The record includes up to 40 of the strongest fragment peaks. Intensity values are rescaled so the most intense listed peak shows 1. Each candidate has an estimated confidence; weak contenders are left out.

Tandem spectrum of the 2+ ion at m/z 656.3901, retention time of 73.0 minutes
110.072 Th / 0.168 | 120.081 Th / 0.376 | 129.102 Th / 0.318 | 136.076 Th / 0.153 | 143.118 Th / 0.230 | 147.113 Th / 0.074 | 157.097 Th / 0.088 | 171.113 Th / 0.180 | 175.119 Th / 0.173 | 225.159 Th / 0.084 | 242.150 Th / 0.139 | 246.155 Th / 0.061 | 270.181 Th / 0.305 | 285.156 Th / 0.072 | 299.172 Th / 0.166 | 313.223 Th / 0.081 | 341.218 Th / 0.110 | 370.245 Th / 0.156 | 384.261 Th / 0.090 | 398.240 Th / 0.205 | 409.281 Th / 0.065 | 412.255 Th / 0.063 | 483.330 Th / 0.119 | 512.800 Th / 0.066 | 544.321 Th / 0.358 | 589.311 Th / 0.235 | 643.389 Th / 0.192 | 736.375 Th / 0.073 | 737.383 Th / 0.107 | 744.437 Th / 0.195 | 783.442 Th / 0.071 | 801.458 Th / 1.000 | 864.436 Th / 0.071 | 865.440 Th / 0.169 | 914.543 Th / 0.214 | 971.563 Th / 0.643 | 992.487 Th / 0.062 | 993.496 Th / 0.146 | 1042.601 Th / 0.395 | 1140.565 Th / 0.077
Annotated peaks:
* 129.10 = a2
* 143.12 = GI-CO internal
* 157.10 = b2
* 171.11 = GI internal
* 175.12 = y1
* 242.15 = GIA internal
* 246.16 = y2
* 270.18 = b3
* 299.17 = GIAG internal
* 313.22 = a4
* 341.22 = b4
* 370.25 = a5
* 398.24 = b5
* 512.80 = y12-H2O^2
* 544.32 = y6
* 643.39 = y7
* 744.44 = y8
* 783.44 = y9-H2O
* 801.46 = y9
* 914.54 = y10
* 971.56 = y11
* 1042.60 = y12
Possible identities:
- VGIAGLGTVGAAVAR (very strong, 99%)
Mods: none
Theoretical neutral mass: 1310.7670 Da
Precursor mass error: -1.1 ppm

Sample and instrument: Material from Methylocystis hydrogenophila was analysed. The peptides result from digestion with trypsin. Instrument of acquisition: Q Exactive.